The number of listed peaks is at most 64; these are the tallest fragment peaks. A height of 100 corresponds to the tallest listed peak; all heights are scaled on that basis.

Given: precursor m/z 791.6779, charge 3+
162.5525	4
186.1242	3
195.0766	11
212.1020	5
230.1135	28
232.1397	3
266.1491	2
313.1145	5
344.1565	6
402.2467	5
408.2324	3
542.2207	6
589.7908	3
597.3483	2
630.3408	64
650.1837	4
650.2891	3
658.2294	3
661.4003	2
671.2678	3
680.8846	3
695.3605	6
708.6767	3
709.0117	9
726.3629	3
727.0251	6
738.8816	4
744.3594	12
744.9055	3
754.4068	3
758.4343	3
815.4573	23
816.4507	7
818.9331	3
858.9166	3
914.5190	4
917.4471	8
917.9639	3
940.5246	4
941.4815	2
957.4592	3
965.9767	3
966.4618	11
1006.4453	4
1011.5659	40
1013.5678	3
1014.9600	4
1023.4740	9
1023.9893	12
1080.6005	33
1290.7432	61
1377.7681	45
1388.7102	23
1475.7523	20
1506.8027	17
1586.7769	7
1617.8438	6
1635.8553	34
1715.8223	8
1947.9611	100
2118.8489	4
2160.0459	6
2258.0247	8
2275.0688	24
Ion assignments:
- y_2, 232.14
- y_4, 402.25
- y_6, 630.34
- y_7, 758.43
- y_8, 815.46
- y_8++, 408.23
- y_9, 914.52
- y_10, 1011.57
- y_11++, 589.79
- y_13, 1388.71
- y_14, 1475.75
- b_2, 230.11
- b_3, 344.16
- y_11-H3PO4, 1080.60
- y_12-H3PO4++, 597.35
- y_13-H3PO4, 1290.74
- y_14-H3PO4, 1377.77
- y_15-H3PO4, 1506.80
- y_15-H2O, 1586.78
- y_16-H3PO4, 1635.86
- y_16-H2O, 1715.82
- y_16-NH3++, 858.92
- y_18-H3PO4++, 966.46
- y_18-H2O++, 1006.45
- y_19-H3PO4++, 1023.47
- b_2-H2O, 212.10
- b_5-H3PO4, 542.22
- b_6-H3PO4, 671.27
- internal GK, 186.12
Call: TQNS(+79.97)EEESPLS(+79.97)PVGKPMGIGR
Match confidence: high
Elemental formula: C92H155N27O40P2S; Theoretical neutral mass: 2372.0121 Da; Mass error: -0.1 ppm; Backbone bonds with an ion: 12 of 20; Stretches of unproven order: T1-Q2, S4-E7, P9-L10, P16-M17, G18-I19, G20-R21

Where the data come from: Sample species: Carassius carassius. Conditions of this sample: material: brain; extract: phosphopeptides (TiO2 enrichment). The proteins were cleaved with trypsin. MS used: Q Exactive.